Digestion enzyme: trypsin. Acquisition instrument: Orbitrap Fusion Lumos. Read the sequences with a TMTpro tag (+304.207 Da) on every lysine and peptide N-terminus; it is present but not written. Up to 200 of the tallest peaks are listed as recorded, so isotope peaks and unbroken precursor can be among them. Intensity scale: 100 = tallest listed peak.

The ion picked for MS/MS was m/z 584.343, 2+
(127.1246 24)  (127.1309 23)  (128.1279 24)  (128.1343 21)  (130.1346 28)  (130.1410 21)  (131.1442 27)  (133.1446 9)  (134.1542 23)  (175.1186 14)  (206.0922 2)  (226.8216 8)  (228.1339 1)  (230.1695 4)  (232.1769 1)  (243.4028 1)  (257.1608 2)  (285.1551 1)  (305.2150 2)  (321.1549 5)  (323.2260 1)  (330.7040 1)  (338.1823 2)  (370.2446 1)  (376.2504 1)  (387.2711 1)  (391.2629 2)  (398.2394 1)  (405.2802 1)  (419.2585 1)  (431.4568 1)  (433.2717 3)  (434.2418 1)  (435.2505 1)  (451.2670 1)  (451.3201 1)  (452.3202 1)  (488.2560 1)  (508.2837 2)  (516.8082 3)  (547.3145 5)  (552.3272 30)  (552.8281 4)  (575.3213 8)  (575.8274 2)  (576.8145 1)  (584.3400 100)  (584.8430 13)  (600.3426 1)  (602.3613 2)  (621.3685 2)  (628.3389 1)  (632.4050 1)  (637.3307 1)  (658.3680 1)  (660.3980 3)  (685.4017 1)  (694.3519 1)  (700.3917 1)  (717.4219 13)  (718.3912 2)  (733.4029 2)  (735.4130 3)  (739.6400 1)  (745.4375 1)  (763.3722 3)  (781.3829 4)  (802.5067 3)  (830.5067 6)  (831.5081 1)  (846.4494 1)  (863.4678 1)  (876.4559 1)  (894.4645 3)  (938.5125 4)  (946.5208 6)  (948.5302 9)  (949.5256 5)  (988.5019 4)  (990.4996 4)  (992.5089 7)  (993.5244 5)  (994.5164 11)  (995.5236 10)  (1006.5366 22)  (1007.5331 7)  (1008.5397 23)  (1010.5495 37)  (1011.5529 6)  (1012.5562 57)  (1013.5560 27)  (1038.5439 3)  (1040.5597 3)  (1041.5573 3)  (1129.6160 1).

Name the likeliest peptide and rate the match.
QNLGIYR
Confidence in the match: very high
Runners-up: none close

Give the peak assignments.
127.1246 [tag reporter], 127.1309 [tag reporter], 128.1279 [tag reporter], 128.1343 [tag reporter], 130.1346 [tag reporter], 130.1410 [tag reporter], 131.1442 [tag reporter], 133.1446 [tag reporter], 134.1542 [tag reporter], 175.1186 [y1], 305.2150 [tag ion], 321.1549 [y2-NH3], 338.1823 [y2], 405.2802 [a1], 433.2717 [b1], 434.2418 [y3-NH3], 451.2670 [y3], 508.2837 [y4], 547.3145 [b2], 584.3400 [precursor++], 584.8430 [precursor++ isotope], 621.3685 [y5], 632.4050 [a3], 660.3980 [b3], 700.3917 [b4-NH3], 717.4219 [b4], 718.3912 [y6-NH3], 735.4130 [y6], 802.5067 [a5], 830.5067 [b5], 831.5081 [b5 isotope]

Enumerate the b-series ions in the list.
b1, b2, b3, b4 and b5.

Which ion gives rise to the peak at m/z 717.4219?
Ion b4 is the peak at m/z 717.4219: the first 4 residues (QNLG), charge 1+.